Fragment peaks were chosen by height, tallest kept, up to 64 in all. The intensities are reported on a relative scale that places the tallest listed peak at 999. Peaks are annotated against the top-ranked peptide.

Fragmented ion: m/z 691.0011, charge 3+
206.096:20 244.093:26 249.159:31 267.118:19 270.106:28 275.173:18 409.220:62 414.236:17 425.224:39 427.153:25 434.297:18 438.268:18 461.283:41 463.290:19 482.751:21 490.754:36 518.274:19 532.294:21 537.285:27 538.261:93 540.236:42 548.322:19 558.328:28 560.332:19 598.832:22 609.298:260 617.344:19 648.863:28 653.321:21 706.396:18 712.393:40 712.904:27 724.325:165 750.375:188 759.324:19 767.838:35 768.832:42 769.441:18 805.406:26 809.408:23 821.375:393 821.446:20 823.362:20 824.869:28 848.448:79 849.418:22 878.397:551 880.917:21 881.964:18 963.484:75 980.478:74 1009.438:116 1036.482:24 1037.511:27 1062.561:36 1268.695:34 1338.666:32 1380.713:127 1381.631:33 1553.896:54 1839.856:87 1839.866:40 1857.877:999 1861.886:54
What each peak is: 270.106: int. GPD; 409.220: y3; 461.283: int. PILH; 538.261: y4; 548.322: int. PILHS; 609.298: y5; 724.325: y6; 759.324: y14-17^2+; 767.838: y14^2+; 821.375: y7; 878.397: y8; 880.917: y16^2+; 963.484: b9; 1009.438: y9; 1062.561: b10; 1839.866: y17-18; 1857.877: y17
Top candidate: NVPILHSSDVMGPDAEAYR
Confidence in the match: confident
PTMs: none | Chemical formula: C89H139N25O30S | Monoisotopic mass: 2069.9840 Da | Share of listed intensity explained: 64% | Cleavages seen: 11 of 18 | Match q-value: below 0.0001 | Source protein: Capsular exopolysaccharide family (Amuc_1413, B2UKW3) | Position in protein: 472-490 | Stretches of unproven order: N1-V2, H6-D9, A17-R19

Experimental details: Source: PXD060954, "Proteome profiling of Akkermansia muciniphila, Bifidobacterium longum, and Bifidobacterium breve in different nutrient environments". Species sampled: Akkermansia muciniphila ATCC BAA-835. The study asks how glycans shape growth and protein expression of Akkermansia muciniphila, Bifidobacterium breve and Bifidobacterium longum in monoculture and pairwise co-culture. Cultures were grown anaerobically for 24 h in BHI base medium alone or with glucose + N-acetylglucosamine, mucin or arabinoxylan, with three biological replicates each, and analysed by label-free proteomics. Sample details: strain: ATCC BAA-835; treatment: monoculture; medium: BHI base medium; material: cell pellet; time: 24 h. Digestion protease: trypsin. Data acquired on timsTOF Pro.